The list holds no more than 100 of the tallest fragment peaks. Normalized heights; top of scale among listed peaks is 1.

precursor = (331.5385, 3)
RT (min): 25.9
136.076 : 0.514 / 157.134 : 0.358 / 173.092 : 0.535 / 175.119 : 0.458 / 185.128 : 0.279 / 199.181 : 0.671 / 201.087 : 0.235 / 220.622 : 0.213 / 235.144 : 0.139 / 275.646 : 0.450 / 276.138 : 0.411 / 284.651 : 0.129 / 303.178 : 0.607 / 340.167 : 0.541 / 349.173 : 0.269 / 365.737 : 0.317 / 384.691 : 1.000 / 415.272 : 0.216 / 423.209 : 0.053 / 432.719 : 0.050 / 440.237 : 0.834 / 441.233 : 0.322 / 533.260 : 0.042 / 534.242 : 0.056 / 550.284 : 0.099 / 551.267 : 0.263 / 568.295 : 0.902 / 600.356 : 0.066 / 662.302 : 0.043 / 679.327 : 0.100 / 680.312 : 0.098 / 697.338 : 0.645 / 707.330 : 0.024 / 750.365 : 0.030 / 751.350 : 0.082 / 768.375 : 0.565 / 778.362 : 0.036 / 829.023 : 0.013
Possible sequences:
1) VLLVQHQR	99%
Modifications: none
Formula: C44H77N15O11
Calculated monoisotopic mass: 991.5927 Da
Precursor error: +1.0 ppm
Intensity explained: 34%
Cleavages seen: 4 of 7
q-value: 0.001
Species: Homo sapiens
Peak assignments:
ion	m/z
y1	175.119
y3++	220.622
y4-NH3++	276.138
y4++	284.651
y2	303.178
y3-NH3	423.209
y3	440.237
y4-H2O	550.284
y4-NH3	551.267
y4	568.295

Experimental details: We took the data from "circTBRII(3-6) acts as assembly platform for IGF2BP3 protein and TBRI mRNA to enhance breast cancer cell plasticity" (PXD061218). organism=Homo sapiens. Sample details: strain: MDA-MB-231; material: cell lysate; extract: RNA pull-down with biotinylated antisense probe, on-bead tryptic digest. Protein cleavage by trypsin. Note that the data were acquired on Orbitrap Exploris 480 with HCD fragmentation.